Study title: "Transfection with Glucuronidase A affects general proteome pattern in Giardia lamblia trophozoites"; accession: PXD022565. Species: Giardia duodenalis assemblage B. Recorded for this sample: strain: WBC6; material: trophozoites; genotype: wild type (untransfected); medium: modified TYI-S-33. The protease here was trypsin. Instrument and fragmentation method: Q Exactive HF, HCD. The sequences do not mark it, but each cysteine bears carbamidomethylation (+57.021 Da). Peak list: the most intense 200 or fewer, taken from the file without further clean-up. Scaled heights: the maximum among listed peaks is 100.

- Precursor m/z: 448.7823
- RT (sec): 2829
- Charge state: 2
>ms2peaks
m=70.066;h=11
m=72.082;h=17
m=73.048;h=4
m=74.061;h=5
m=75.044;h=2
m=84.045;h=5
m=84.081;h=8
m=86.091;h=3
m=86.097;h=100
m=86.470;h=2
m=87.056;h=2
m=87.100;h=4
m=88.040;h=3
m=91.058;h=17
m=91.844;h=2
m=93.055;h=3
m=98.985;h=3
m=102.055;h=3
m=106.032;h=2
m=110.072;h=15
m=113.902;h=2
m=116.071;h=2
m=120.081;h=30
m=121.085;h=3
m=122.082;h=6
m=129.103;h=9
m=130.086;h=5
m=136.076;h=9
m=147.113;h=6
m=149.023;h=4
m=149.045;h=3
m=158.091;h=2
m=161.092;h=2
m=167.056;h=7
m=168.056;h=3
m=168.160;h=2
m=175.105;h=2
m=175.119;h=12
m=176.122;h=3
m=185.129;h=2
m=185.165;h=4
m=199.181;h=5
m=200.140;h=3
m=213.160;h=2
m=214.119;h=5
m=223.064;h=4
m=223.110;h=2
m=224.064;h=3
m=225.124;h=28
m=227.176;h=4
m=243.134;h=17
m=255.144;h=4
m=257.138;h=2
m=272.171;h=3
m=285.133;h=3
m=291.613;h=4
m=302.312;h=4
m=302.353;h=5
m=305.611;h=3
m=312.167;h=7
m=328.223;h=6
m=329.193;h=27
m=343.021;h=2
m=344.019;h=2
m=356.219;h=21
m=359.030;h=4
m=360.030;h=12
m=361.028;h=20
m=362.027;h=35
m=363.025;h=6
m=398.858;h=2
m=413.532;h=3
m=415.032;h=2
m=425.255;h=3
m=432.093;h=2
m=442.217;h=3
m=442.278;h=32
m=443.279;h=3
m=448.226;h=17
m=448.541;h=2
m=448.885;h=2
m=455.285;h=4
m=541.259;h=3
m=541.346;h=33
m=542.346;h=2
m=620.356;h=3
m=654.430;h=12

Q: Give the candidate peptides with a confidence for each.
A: (ac)-SLLVLGPR - confident, 99%

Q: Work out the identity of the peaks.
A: 70.066 immonium P | 72.082 immonium V | 86.097 immonium L/I | 87.100 immonium L/I+i | 102.055 a1 | 158.091 y1-NH3 | 175.119 y1 | 176.122 y1+i | 185.165 internal-LV-CO | 199.181 internal-LL-CO | 213.160 internal-LV | 225.124 b2-H2O | 227.176 internal-LL | 243.134 b2 | 255.144 y2-NH3 | 272.171 y2 | 312.167 y3-NH3 | 328.223 a3 | 329.193 y3 | 356.219 b3 | 425.255 y4-NH3 | 442.278 y4 | 443.279 y4+i | 455.285 b4 | 541.346 y5 | 542.346 y5+i | 654.430 y6

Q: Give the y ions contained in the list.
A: y1, y2, y3, y4, y5 and y6.

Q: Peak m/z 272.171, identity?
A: The peak at m/z 272.171 is assigned to y2, which represents the last 2 residues (PR), charge 1+.

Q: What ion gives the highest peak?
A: Ion: immonium L/I. m/z: 86.097. Corresponds to the immonium ion of leucine or isoleucine.

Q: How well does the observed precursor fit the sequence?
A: The calculated m/z is 448.7818, so the error is +1.1 ppm.